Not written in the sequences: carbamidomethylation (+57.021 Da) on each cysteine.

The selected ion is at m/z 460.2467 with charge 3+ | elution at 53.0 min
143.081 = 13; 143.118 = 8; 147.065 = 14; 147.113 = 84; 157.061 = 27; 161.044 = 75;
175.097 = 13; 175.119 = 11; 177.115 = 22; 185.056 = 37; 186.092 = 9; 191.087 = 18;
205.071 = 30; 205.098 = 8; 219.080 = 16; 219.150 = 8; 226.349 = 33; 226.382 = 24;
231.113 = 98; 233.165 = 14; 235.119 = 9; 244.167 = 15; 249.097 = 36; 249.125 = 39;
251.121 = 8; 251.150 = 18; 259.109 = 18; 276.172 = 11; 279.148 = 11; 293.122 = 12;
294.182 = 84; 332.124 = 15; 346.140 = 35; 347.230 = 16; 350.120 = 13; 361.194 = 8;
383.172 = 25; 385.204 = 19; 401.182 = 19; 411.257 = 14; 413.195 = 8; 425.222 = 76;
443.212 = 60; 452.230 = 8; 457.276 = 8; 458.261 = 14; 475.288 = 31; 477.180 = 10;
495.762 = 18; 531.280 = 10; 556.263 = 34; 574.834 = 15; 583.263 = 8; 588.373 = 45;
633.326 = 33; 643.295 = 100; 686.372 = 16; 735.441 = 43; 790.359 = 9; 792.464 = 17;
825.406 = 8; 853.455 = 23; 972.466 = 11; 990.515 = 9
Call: IGFAHGQINFFK - 99%
PTMs: none
Calculated mass: 1377.7194 Da
Precursor mass error: -0.8 ppm
Explained intensity: 17%
Bond coverage: 6 of 11
Taxon: Homo sapiens
Termini: one end was not made by the enzyme
Identified fragments:
  143.118 a(2)
  147.113 y(1)
  276.172 y(2)-18
  294.182 y(2)
  495.762 y(8)^2+
  531.280 y(9)^2+
  633.326 y(11)^2+
  853.455 y(7)
  990.515 y(8)

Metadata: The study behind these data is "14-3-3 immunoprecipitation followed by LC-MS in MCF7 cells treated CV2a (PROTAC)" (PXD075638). Sample organism: Homo sapiens. Sample details: strain: MCF7; material: cells; extract: pan-14-3-3 immunoprecipitation. Proteolytic enzyme: trypsin. Mass spectrometer: Orbitrap Exploris 480. Fragmentation method: HCD.